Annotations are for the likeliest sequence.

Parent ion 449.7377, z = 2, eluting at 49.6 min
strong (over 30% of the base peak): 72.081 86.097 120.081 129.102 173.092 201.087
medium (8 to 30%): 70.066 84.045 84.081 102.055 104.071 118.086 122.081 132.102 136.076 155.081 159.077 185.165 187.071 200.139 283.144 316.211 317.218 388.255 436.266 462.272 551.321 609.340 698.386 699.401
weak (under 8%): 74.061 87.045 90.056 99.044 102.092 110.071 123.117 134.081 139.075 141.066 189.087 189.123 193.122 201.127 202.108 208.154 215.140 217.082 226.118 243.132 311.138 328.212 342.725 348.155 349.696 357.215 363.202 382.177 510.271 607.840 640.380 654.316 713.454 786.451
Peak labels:
90.056  y1
189.123  y2
317.218  y3
388.255  y4
551.321  y5
698.386  y6
349.696  y6++
201.087  b2
348.155  b3
173.092  a2
363.202  internal-YAK
382.177  internal-FYA
462.272  internal-YAKV
510.271  internal-FYAK
72.081  Imm-V
84.045  Imm-E-H2O
84.081  Imm-K-NH3
102.055  Imm-E
120.081  Imm-F
136.076  Imm-Y
Peptide candidates:
1. AEFYAKVA: 55%
2. AEFYALKG: 40%
Another sequence also explains some of the peaks.
Precursor neutral mass: 897.461 Da

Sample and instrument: Source species: Homo sapiens. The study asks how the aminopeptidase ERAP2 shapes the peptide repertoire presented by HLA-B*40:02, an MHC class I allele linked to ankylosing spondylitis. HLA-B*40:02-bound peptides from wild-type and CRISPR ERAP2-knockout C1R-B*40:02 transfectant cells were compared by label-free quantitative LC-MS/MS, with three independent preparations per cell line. Experimental condition: strain: HMy2.C1R transfected with HLA-B*40:02; material: B lymphoblastoid cells; extract: HLA class I-bound peptides (W6/32 immunoaffinity, acid elution). Sample preparation did not include digestion with a protease. Acquisition: HCD on Q Exactive.